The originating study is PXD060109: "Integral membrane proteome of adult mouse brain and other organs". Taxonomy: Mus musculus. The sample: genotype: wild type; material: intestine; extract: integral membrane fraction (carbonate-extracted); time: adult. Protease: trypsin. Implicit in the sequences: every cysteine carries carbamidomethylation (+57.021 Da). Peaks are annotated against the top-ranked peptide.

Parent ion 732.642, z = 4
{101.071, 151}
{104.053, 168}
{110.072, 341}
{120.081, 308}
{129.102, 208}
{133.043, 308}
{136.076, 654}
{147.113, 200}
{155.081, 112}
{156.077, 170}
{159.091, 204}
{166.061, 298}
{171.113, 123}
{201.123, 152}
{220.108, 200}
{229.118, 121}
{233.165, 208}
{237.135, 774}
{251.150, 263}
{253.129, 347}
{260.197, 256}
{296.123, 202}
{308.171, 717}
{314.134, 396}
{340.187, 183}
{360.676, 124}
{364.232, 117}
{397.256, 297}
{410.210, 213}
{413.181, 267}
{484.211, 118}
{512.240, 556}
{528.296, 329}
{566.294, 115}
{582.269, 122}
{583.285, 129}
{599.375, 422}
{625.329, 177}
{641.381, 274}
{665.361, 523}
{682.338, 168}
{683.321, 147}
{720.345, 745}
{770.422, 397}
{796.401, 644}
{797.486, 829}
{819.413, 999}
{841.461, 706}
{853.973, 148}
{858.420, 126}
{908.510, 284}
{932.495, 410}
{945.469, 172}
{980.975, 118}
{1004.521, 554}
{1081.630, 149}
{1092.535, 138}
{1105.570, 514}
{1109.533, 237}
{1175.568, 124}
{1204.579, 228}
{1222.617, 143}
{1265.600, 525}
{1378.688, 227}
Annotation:
y1 +K: 147.113
y2 +L: 260.197
y5 +PLE: 599.375
y7 +PT: 797.486
y10 +GVQ: 1081.630
b2 +IH: 251.150
b3 +I: 364.232
b5 +SD: 566.294
b6 +V: 665.361
b7 +M: 796.401
b10 +PTD: 1109.533
b11 +L: 1222.617
y1-H2O: 129.102
y8-NH3: 908.510
b16-H2O++: 858.420
b21-H2O++: 1105.570
int(PTD-H2O): 296.123
int(PTD): 314.134
int(PLE): 340.187
immonium Q: 101.071
immonium M: 104.053
immonium H: 110.072
What it could be:
#1 IHISDVMPTDLPGLEDLGVQPTPLELK, probability 90%
Molecular formula: C131H215N31O42S | Theoretical neutral mass: 2926.5362 Da | Bonds covered: 12 of 26 | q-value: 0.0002 | Species: Mus musculus | Observed mass: 2926.539 Da | Residues whose order the peaks leave open: I1-H2, S4-D5, P8-D10, P12-L17, G18-Q20, P21-T22, P23-E25
Another precursor seems to contribute: VHAPWEVLCTYAEIMHIK [z=3] - b2 237.135, b3 308.171, y3 397.256, y4 528.296, y5 641.381, b6 720.345, y6 770.422, b7 819.413, y7 841.461, b8 932.495, y8 1004.521, b9 1092.535, y10 1265.600, y11 1378.688